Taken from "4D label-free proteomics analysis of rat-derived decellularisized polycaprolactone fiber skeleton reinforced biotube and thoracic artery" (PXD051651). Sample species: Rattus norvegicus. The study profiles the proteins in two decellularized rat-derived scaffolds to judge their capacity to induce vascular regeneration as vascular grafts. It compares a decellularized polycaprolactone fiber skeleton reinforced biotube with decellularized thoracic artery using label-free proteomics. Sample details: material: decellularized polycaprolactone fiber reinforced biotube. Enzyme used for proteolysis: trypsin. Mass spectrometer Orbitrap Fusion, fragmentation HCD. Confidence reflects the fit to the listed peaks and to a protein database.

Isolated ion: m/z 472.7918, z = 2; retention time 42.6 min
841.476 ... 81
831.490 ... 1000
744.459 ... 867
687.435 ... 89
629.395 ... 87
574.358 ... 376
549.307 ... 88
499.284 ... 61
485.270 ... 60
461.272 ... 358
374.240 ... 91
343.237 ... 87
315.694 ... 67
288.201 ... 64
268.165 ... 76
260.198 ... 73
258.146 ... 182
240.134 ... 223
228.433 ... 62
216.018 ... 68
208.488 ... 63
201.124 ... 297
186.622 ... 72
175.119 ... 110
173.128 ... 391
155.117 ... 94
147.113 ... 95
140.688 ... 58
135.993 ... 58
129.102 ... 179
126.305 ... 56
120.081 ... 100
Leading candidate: LSGLLSGAVK [99%]
Modified residues: none
Chemical formula: C42H77N11O13
Mass error: -1.3 ppm
Matched intensity: 74%
Measured neutral mass: 943.569 Da
Peptide ends: one end was not made by the enzyme
Marked peaks:
ion	m/z
y(1)	147.113
y(4)	374.240
y(5)	461.272
y(6)	574.358
y(7)	687.435
y(8)	744.459
y(9)	831.490
b(2)	201.124
b(3)	258.146
y(1)-H2O	129.102
b(3)-H2O	240.134
a(2)	173.128